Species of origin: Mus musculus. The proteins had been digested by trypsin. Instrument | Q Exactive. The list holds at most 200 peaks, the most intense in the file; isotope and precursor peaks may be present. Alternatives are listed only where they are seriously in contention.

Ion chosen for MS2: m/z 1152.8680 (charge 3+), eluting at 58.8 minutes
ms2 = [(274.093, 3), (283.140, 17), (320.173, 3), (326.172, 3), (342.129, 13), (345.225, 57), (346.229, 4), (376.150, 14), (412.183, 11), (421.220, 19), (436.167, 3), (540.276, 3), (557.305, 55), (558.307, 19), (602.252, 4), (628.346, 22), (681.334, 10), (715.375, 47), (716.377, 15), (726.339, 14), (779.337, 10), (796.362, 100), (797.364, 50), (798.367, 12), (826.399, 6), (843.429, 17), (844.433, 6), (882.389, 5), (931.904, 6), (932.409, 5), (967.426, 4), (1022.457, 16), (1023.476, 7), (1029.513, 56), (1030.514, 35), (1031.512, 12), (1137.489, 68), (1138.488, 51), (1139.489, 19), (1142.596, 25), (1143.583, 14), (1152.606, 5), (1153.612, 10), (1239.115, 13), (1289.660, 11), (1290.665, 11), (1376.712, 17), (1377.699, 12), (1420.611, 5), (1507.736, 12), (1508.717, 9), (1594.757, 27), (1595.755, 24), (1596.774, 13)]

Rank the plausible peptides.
{"RYTPYDPEDPGQETNVSMSFIWQSAPDIGR": "99%"}

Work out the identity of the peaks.
y(3) +IGR	345.225
y(5) +PD	557.305
y(6) +A	628.346
y(7) +S	715.375
y(8) +Q	843.429
y(9) +W	1029.513
y(10) +I	1142.596
y(11) +F	1289.660
y(12) +S	1376.712
y(13) +M	1507.736
y(14) +S	1594.757
b(2) +RY	320.173
b(3) +T	421.220
b(5) +PY	681.334
b(6) +D	796.362
b(8) +PE	1022.457
b(9) +D	1137.489
b(15)++	882.389
b(16)++ +V	931.904
y(5)-NH3	540.276
y(8)-NH3	826.399
b(6)-NH3	779.337
internal-PGQ	283.140
internal-PDI	326.172
internal-DPE	342.129
internal-PYD	376.150
internal-PGQE	412.183
y(3) 13C	346.229
y(5) 13C	558.307
y(7) 13C	716.377
b(6) 13C	797.364
b(6) 13C2	798.367
y(8) 13C	844.433
b(16)++ 13C	932.409
y(9) 13C	1030.514
y(9) 13C2	1031.512
b(9) 13C	1138.488
b(9) 13C2	1139.489
y(11) 13C	1290.665
y(14) 13C	1595.755

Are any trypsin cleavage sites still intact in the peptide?
1 (after R1).

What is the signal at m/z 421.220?
The ion b(3) gives the peak at m/z 421.220; it corresponds to the first 3 residues (RYT), charge 1+.

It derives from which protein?
Gag-Pol polyprotein (gag-pro-pol, G4V4Z1), residues 376 to 405; the same sequence is also encoded elsewhere (other genes: 13).